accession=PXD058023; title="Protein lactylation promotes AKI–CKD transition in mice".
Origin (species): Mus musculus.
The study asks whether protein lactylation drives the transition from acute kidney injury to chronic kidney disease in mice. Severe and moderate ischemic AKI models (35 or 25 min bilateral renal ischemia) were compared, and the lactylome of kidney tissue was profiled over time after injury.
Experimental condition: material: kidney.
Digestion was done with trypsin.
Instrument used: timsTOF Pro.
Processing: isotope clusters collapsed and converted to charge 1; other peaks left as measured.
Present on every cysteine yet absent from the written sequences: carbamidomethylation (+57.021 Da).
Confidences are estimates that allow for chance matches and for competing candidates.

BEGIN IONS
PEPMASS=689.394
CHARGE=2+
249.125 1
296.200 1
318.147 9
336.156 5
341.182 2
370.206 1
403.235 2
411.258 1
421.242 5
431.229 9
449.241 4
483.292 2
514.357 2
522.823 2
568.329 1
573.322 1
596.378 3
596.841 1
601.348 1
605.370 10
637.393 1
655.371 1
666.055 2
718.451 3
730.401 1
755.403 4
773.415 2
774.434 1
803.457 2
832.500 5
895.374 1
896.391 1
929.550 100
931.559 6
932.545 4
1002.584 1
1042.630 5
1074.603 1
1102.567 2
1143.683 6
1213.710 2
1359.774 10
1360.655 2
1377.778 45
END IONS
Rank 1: YATLPNIMKAKK, 90%
Modifications: none
Chemical formula: C63H108N16O16S
Explained intensity: 78%
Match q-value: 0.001
From protein: Electron transfer flavoprotein subunit beta (Etfb, Q9DCW4)
Protein positions: 192-203
Measured neutral mass: 1376.773 Da
Order not fixed by the main ion series: Y1-A2, M8-K12
Annotated peaks: y5 = 605.370 | y6 +I = 718.451 | y7 +N = 832.500 | y8 +P = 929.550 | y9 +L = 1042.630 | y10 +T = 1143.683 | b3 +YAT = 336.156 | b4 +L = 449.241 | b7 +PNI = 773.415 | b3-H2O = 318.147 | b4-H2O = 431.229 | b7-H2O = 755.403 | a4 = 421.242 | precursor = 1377.778